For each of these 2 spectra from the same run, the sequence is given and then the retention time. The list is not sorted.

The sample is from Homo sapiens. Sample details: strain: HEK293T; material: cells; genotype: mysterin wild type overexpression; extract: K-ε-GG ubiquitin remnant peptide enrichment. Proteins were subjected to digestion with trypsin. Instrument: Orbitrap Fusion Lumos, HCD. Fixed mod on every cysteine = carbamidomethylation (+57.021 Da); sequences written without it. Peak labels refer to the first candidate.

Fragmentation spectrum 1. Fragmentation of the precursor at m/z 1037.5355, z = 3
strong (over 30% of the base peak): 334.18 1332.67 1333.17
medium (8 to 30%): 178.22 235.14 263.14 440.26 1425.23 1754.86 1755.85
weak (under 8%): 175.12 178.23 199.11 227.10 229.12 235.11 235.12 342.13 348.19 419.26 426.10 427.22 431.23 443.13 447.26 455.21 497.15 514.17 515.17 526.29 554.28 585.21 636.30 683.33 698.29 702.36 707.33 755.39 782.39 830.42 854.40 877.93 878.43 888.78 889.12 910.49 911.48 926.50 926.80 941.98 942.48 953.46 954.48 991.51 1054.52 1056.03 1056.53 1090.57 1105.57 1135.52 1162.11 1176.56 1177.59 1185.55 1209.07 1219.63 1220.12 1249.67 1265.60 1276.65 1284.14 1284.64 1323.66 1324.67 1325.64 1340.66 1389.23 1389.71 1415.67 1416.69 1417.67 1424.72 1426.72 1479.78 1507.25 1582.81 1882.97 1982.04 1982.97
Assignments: {"175.12": "y1 +R", "636.30": "y5", "707.33": "y6 +A", "854.40": "y7 +F", "953.46": "y8 +V", "1054.52": "y9 +T", "1185.55": "y10 +M", "1284.64": "y11 +V", "1415.67": "y12 +M", "1754.86": "y14 +PK[GG]", "877.93": "y14++", "1882.97": "y15 +K", "941.98": "y15++", "1982.04": "y16 +V", "991.51": "y16++", "1056.03": "y17++ +E", "1105.57": "y18++ +V", "1162.11": "y19++ +L", "1219.63": "y20++ +D", "1284.14": "y21++ +E", "1332.67": "y22++ +P", "1389.23": "y23++ +L", "1424.72": "y24++ +A", "263.14": "b2 +VY", "334.18": "b3 +A", "447.26": "b4 +L", "1323.66": "y22-H2O++", "235.14": "a2", "419.26": "a4", "342.13": "internal PED", "348.19": "internal YAL", "431.23": "internal VMTV", "455.21": "internal LPED", "554.28": "internal PEDLV", "683.33": "internal PEDLVE", "878.43": "y14++ 13C", "942.48": "y15++ 13C", "1220.12": "y20++ 13C", "1333.17": "y22++ 13C", "1755.85": "y14 13C"}
Possible sequences:
  VYALPEDLVEVKPK[GG]MVMTVFACLMGR (99%)
Retention time: 112.4 min

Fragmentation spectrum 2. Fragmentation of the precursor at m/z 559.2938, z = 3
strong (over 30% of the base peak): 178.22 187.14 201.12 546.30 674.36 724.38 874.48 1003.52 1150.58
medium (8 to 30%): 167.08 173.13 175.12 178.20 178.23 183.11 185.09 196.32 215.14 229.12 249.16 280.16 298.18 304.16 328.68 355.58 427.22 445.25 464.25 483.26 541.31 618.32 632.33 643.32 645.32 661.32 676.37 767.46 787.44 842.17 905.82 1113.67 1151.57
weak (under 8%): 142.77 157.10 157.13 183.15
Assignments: {"175.12": "y1 +R", "304.16": "y2 +E", "546.30": "y3 +K[GG]", "674.36": "y4 +Q", "787.44": "y5 +L", "874.48": "y6 +S", "1003.52": "y7 +E", "1150.58": "y8 +F", "632.33": "y9++ +I", "724.38": "y11++ +PS", "483.26": "y11+++", "229.12": "b2 +LD", "328.68": "y4-H2O++", "201.12": "a2", "298.18": "a3", "157.10": "internal PS-CO", "167.08": "internal PS-H2O", "185.09": "internal PS", "445.25": "internal PSIF", "661.32": "internal PSIFES"}
Possible sequences:
  LDPSIFESLQK[GG]ER (99%)
Retention time: 72.0 min